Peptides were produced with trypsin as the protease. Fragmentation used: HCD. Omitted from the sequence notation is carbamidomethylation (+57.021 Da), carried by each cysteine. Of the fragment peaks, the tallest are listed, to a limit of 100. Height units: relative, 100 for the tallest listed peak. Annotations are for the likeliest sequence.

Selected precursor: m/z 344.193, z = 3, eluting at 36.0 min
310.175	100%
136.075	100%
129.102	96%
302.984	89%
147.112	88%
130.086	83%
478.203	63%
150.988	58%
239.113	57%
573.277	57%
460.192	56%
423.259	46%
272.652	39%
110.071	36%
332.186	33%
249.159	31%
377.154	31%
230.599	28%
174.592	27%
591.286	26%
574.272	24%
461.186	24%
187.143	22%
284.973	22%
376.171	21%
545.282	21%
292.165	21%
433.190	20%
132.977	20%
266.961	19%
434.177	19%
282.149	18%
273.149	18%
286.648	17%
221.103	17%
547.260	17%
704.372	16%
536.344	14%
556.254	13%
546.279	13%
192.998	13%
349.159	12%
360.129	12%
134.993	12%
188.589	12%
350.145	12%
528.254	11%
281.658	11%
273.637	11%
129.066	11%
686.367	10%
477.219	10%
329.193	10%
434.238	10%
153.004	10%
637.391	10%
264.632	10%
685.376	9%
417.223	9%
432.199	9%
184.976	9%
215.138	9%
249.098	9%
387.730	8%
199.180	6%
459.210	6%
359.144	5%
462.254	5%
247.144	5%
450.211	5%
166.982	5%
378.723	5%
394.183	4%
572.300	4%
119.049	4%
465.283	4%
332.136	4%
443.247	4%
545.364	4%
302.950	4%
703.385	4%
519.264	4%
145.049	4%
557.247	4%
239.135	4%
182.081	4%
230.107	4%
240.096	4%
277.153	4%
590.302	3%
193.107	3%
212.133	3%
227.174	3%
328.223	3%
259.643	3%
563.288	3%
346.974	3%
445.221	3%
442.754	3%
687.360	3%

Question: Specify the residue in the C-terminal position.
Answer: K, that is, lysine.

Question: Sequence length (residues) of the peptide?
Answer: 8 amino acid residues.

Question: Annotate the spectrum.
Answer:
147.112 → y1 +K
310.175 → y2 +Y
423.259 → y3 +L
212.133 → y3(2+)
536.344 → y4 +L
637.391 → y5 +T
387.730 → y6(2+) +H
394.183 → b3 +QQH
129.102 → y1-H2O
130.086 → y1-NH3
292.165 → y2-H2O
378.723 → y6-H2O(2+)
442.754 → y7-H2O(2+)
443.247 → y7-NH3(2+)
239.113 → b2-H2O
240.096 → b2-NH3
376.171 → b3-H2O
377.154 → b3-NH3
188.589 → b3-H2O(2+)
477.219 → b4-H2O
478.203 → b4-NH3
590.302 → b5-H2O
591.286 → b5-NH3
703.385 → b6-H2O
704.372 → b6-NH3
328.223 → int. TLL
465.283 → int. HTLL
110.071 → imm H
136.075 → imm Y

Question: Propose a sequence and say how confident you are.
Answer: QQHTLLYK
Match confidence: confident
Other contenders: none in contention

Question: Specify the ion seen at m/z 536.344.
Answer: m/z 536.344 is labelled y4, which refers to the last 4 residues (LLYK), charge 1+.